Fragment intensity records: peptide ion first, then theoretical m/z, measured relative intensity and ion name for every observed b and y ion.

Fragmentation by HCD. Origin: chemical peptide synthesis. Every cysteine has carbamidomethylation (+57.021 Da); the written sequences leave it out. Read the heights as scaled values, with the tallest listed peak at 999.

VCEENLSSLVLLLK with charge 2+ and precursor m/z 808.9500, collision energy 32
147.113 231 y1
260.106 925 b2
260.197 358 y2
373.281 311 y3
389.149 303 b3
486.365 415 y4
518.192 136 b4
585.433 185 y5
632.234 74 b5
698.517 109 y6
745.319 112 b6
759.416 57 y13^2+
785.549 292 y7
832.351 10 b7
872.582 999 y8
919.383 9 b8
985.666 285 y9
1032.467 33 b9
1099.708 368 y10
1131.535 28 b10
1228.751 340 y11
1244.619 12 b11
1357.794 509 y12
1517.824 29 y13

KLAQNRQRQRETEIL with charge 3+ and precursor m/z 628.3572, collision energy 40
132.102 999 y1
242.186 203 b2
245.186 306 y2
313.223 106 b3
498.297 206 b8^2+
555.325 234 b5
586.823 122 y9^2+
640.376 147 b10^2+
721.895 143 y11^2+
755.422 145 b12^2+
760.420 104 y6
785.924 178 y12^2+
819.943 219 b13^2+
821.443 935 y13^2+
877.985 570 y14^2+
888.479 183 y7

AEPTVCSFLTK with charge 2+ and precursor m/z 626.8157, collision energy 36
147.113 216 y1
201.087 375 b2
248.160 439 y2
298.176 92 y5^2+
361.245 229 y3
427.726 18 y7^2+
508.313 202 y4
526.776 556 y9^2+
595.345 329 y5
755.376 999 y6
854.444 933 y7
955.492 983 y8
1052.544 516 y9

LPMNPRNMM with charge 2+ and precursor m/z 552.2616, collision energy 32
150.058 568 y1
211.144 173 b2
342.185 34 b3
456.228 42 b4
495.720 811 y8^2+
551.243 45 y4
648.296 785 y5
709.381 41 b6
762.339 872 y6
823.424 28 b7
893.379 999 y7
954.465 43 b8
990.432 501 y8

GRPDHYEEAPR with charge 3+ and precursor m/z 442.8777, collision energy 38
136.589 18 y2^2+
172.108 31 y3^2+
175.119 269 y1
214.130 118 b2
272.172 229 y2
282.138 286 b5^2+
343.209 393 y3
363.670 85 b6^2+
426.210 999 b4
428.191 95 b7^2+
451.212 47 y7^2+
472.251 507 y4
492.712 44 b8^2+
557.252 19 y9^2+
563.268 717 b5
601.294 704 y5
764.357 318 y6

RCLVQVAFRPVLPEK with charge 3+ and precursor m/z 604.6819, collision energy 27
147.113 295 y1
187.108 14 y3^2+
265.149 9 b4^2+
276.155 28 y2
317.139 6 b2
329.179 35 b5^2+
373.208 385 y3
378.713 24 b6^2+
414.231 13 b7^2+
430.223 17 b3
486.292 31 y4
493.295 6 y8^2+
528.814 6 y9^2+
529.292 36 b4
565.816 85 b9^2+
578.348 8 y10^2+
614.343 8 b10^2+
642.377 4 y11^2+
657.350 69 b5
663.877 178 b11^2+
682.413 38 y6
691.911 4 y12^2+
720.419 999 b12^2+
748.453 7 y13^2+
756.419 36 b6
768.945 11 b13^2+
827.456 10 b7
828.469 16 y14^2+
833.466 654 b14^2+
985.583 17 y8
1056.620 20 y9
1155.688 6 y10